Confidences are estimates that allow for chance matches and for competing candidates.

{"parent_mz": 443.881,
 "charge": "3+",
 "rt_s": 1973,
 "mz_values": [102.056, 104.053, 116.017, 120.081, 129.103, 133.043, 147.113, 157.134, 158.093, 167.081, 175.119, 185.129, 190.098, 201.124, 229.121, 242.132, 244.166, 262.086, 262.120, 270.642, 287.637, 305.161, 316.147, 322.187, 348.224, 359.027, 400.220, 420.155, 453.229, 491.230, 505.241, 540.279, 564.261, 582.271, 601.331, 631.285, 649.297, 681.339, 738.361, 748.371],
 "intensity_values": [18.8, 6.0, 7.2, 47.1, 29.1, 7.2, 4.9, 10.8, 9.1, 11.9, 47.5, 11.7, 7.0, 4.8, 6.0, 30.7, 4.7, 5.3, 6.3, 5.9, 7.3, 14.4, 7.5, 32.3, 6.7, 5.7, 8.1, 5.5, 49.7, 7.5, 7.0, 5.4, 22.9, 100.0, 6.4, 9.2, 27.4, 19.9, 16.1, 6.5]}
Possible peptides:
#1 KTTC(cam)TGVEMFR: 99%
Modifications: carbamidomethylation on C4
Intensity explained: 74%
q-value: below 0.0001
Protein match: Elongation factor Tu (tuf1, A1B002)
Residues: 250-260
Assigned peaks: 175.12 is y1 | 322.19 is y2 | 453.23 is y3 | 582.27 is y4 | 681.34 is y5 | 738.36 is y6 | 491.23 is b4 | 649.30 is b6 | 748.37 is b7 | 158.09 is y1-NH3 | 305.16 is y2-NH3 | 564.26 is y4-H2O | 287.64 is b5-H2O(2+) | 631.29 is b6-H2O | 316.15 is b6-H2O(2+) | 201.12 is internal VE-CO | 229.12 is internal VE | 262.09 is internal TC(cam) | 420.16 is internal TC(cam)TG | 102.06 is E immonium | 104.05 is M immonium | 120.08 is F immonium | 133.04 is C(cam) immonium

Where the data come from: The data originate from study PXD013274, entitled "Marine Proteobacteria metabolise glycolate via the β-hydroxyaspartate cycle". Species: Paracoccus denitrificans PD1222. Recorded for this sample: strain: PD1222; material: cells; time: mid-exponential phase; extract: SDS lysate, tryptic peptides (SP3). Protease used: trypsin. The instrument used was Q Exactive.